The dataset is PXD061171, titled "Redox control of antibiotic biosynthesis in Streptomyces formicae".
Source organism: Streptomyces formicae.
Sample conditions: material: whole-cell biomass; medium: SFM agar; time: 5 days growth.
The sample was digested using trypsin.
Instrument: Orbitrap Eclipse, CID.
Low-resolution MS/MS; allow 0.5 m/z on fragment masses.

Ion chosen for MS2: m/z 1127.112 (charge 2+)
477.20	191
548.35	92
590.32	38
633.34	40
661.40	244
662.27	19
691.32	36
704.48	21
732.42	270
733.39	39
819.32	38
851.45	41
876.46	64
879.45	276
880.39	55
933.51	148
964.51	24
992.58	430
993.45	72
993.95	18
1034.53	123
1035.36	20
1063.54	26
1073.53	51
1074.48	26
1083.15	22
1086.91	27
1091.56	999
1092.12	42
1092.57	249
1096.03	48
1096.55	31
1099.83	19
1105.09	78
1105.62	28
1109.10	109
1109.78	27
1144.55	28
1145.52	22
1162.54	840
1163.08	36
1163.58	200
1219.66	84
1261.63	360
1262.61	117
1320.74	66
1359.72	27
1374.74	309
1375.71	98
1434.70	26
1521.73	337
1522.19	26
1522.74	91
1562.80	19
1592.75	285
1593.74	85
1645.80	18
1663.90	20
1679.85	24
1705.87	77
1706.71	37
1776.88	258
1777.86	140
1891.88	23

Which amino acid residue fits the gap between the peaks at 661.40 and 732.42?
The separation is 71.02, consistent with alanine (A) at residue mass 71.04.

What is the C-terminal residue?
R = arginine.

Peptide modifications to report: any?
Yes, it bears a TMTpro tag on the N-terminus.

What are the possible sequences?
(+304.21)-GDALAFLVAGTGGGATGTGTVR
Posterior probability: 99%
Other candidates: none

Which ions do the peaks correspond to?
477.20 (b(2)), 548.35 (b(3)), 590.32 (y(6)), 633.34 (a(4)), 661.40 (b(4)), 662.27 (b(4) isotope), 691.32 (y(7)), 704.48 (a(5)), 732.42 (b(5)), 733.39 (b(5) isotope), 819.32 (y(9)), 851.45 (a(6)), 876.46 (y(10)), 879.45 (b(6)), 880.39 (b(6) isotope), 933.51 (y(11)), 964.51 (a(7)), 992.58 (b(7)), 993.45 (b(7) isotope), 1034.53 (y(12)), 1035.36 (y(12) isotope), 1063.54 (a(8)), 1091.56 (y(13)), 1162.54 (y(14)), 1219.66 (b(10)), 1261.63 (y(15)), 1262.61 (y(15) isotope), 1320.74 (b(11)), 1359.72 (b(12)-H2O), 1374.74 (y(16)), 1375.71 (y(16) isotope), 1434.70 (b(13)), 1521.73 (y(17)), 1562.80 (b(15)), 1592.75 (y(18)), 1593.74 (y(18) isotope), 1645.80 (b(16)-H2O), 1663.90 (b(16)), 1705.87 (y(19)), 1706.71 (y(19) isotope), 1776.88 (y(20)), 1777.86 (y(20) isotope), 1891.88 (y(21))

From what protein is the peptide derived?
Acylhydrolase (KY5_6656c, A0A291QJN2), residues 113 to 134.